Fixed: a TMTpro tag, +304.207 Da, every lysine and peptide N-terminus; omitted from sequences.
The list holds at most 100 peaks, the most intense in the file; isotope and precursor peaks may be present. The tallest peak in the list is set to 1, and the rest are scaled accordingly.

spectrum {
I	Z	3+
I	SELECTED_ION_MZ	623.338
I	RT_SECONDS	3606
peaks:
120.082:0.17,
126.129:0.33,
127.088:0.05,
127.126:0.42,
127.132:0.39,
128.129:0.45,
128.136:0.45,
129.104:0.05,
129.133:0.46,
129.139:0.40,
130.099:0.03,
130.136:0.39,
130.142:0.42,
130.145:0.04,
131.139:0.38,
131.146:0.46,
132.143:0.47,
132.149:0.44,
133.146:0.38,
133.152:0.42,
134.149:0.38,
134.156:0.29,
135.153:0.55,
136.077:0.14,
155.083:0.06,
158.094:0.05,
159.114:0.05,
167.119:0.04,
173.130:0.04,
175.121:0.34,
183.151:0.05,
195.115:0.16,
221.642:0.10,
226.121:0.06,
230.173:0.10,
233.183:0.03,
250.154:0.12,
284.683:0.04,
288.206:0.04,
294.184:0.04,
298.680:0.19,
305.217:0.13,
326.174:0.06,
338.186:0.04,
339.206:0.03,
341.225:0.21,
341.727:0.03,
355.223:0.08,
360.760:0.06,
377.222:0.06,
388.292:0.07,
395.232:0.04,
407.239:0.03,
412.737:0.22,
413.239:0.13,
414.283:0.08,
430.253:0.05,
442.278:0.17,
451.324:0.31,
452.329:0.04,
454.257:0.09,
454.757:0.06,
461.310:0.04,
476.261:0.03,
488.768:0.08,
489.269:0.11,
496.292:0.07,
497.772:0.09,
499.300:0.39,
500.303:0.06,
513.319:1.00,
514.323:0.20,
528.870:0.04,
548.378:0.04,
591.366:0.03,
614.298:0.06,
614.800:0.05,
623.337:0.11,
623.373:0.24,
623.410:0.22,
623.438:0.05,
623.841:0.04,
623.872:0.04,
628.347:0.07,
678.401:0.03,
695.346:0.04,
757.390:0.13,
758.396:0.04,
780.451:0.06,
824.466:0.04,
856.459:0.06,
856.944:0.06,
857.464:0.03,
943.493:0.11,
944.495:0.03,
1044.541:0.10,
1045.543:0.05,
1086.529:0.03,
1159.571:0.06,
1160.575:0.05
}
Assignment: HGPLDTSVEDPQLR
Reliability: 99%
PTMs: only the fixed ones; Calculated mass: 1866.9760 Da; Explained intensity: 80%; Bonds covered: 12 of 13; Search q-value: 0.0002; Organism: Mus musculus; Neutral mass: 1866.992 Da
Peak labels: reporter ion = 126.129, int. GP-CO = 127.088, reporter ion = 127.126, reporter ion = 127.132, reporter ion = 128.129, reporter ion = 128.136, reporter ion = 129.133, reporter ion = 129.139, reporter ion = 130.136, reporter ion = 130.142, reporter ion = 130.145, reporter ion = 131.139, reporter ion = 131.146, reporter ion = 132.143, reporter ion = 132.149, reporter ion = 133.146, reporter ion = 133.152, reporter ion = 134.149, reporter ion = 134.156, reporter ion = 135.153, int. GP = 155.083, y1-NH3 = 158.094, y1 = 175.121, b1 2+ = 221.642, int. PQ = 226.121, b2 2+ = 250.154, y2 = 288.206, b3 2+ = 298.680, cleaved tag = 305.217, int. PLD = 326.174, int. PQL = 339.206, b4 2+ = 355.223, b5 2+ = 412.737, b5 2+ M+1 = 413.239, a1 = 414.283, b1 = 442.278, b6-H2O 2+ = 454.257, b6-H2O 2+ M+1 = 454.757, y4-NH3 = 496.292, b7-H2O 2+ = 497.772, b2 = 499.300, b2 M+1 = 500.303, y4 = 513.319, y4 M+1 = 514.323, prec 3+ = 623.337, y5 = 628.347, y6 = 757.390, y6 M+1 = 758.396, b5 = 824.466, y7 = 856.459, y7 M+1 = 857.464, y8 = 943.493, y8 M+1 = 944.495, y9 = 1044.541, y9 M+1 = 1045.543, y10 = 1159.571, y10 M+1 = 1160.575

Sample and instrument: The sample originates from Mus musculus. The sample: run type: fraction series; material: neocortex; fraction: basic pH fraction 42. The protease used was trypsin. Measured on Orbitrap Exploris 480 (HCD).